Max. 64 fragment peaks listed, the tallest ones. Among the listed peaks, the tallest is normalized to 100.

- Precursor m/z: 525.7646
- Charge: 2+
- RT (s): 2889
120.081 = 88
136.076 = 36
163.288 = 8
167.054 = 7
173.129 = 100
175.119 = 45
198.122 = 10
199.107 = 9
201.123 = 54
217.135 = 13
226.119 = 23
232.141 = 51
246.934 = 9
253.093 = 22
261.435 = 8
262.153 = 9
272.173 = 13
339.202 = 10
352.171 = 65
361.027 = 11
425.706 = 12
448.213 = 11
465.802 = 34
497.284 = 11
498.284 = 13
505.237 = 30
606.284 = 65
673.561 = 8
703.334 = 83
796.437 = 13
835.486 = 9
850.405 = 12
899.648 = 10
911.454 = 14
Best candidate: SIFPTGTDGR
Estimated confidence: very high
Formula: C45H71N13O16; Calculated mass: 1049.5142 Da; Precursor mass error: +0.5 ppm; Explained intensity: 68%; Cleavages seen: 7 of 9; From protein: Uncharacterized protein (PTSG_07832, F2UGG5); Location: 460-469; Precursor neutral mass: 1049.515 Da; Order taken from the database: S1-I2, T7-D8
Fragment ions: y1 = 175.119; y2 = 232.141; y4 = 448.213; y5 = 505.237; y6 = 606.284; y7 = 703.334; y7^2 = 352.171; y8 = 850.405; y8^2 = 425.706; b2 = 201.123; a2 = 173.129; internal PT = 199.107; Imm-F = 120.081

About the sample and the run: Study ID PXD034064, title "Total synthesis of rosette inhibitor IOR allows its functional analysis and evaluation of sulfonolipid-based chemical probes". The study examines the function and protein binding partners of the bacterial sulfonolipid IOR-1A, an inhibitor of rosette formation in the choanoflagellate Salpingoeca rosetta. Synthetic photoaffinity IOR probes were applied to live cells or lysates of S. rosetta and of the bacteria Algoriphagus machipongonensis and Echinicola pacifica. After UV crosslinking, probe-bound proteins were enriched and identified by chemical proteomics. Digestion: trypsin.